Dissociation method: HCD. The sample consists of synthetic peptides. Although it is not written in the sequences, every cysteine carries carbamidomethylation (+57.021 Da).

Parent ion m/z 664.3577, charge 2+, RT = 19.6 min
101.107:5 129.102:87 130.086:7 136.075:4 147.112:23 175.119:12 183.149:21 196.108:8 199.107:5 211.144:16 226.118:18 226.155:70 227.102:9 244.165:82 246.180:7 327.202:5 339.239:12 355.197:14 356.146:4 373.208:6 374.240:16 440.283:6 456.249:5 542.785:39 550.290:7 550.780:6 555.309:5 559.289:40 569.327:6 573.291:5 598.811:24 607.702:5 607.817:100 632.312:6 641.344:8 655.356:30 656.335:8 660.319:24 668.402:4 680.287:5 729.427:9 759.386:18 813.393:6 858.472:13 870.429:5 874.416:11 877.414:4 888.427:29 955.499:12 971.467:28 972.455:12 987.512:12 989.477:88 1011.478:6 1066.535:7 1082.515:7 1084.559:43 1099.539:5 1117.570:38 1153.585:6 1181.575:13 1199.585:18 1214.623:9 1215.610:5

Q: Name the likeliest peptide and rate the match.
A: LPKTEVSAEEPK
Estimated confidence: confident, 99%

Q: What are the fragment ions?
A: 101.107 immonium K | 129.102 y1-18 | 130.086 y1-17 | 147.112 y1 | 183.149 a2 | 199.107 internal EP-28 | 211.144 b2 | 226.155 y2-18 | 227.102 internal EP | 244.165 y2 | 327.202 internal PKT | 339.239 b3 | 355.197 y3-18 | 356.146 internal EEP | 373.208 y3 | 440.283 b4 | 542.785 b10^2 | 550.290 y10-18^2 | 550.780 y10-17^2 | 555.309 internal PKTEV | 559.289 y10^2 | 569.327 b5 | 573.291 y5 | 598.811 y11-18^2 | 607.817 y11^2 | 655.356 precursor-18^2 | 660.319 y6 | 668.402 b6 | 759.386 y7 | 870.429 y8-18 | 888.427 y8 | 955.499 b9 | 971.467 y9-18 | 972.455 y9-17 | 989.477 y9 | 1066.535 b10-18 | 1084.559 b10 | 1117.570 y10 | 1214.623 y11

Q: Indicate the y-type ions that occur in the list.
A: y1, y2, y3, y5, y6, y7, y8, y9, y10 and y11.

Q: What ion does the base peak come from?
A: m/z 607.817 is identified as y11^2, representing the last 11 residues (PKTEVSAEEPK), charge 2+.